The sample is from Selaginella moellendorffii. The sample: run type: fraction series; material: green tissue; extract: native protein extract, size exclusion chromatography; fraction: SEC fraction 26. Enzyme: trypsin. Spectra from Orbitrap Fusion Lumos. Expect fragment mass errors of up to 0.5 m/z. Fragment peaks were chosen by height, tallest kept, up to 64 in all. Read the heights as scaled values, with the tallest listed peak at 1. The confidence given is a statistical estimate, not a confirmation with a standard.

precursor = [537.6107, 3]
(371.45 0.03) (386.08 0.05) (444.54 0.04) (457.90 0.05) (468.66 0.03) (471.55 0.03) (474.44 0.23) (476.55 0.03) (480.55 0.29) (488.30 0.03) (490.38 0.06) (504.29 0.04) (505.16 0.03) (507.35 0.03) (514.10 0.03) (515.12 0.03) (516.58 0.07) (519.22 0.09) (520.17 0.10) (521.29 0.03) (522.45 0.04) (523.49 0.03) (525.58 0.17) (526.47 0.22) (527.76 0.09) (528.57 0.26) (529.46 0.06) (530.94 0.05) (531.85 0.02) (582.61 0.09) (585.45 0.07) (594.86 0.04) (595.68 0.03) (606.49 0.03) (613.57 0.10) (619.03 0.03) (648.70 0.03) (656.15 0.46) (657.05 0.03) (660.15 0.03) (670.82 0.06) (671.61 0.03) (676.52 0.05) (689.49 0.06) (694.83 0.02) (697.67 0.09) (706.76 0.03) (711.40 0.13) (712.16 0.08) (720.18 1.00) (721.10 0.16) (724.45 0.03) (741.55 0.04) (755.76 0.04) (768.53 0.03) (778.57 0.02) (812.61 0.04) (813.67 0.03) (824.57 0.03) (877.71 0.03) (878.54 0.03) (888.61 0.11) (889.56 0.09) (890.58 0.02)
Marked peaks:
- 488.30: y4
- 585.45: y5 +P
- 582.61: y10^2+
- 656.15: y11^2+ +F
- 720.18: y12^2+ +Q
- 480.55: y12^3+
Candidate: TAQFTYEGKPAELR 98%
Elemental formula: C72H111N19O23; Share of listed intensity explained: 35%; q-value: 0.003; Observed mass: 1609.810 Da; Order not shown by the fragments: T1-A2, T5-K9, A11-R14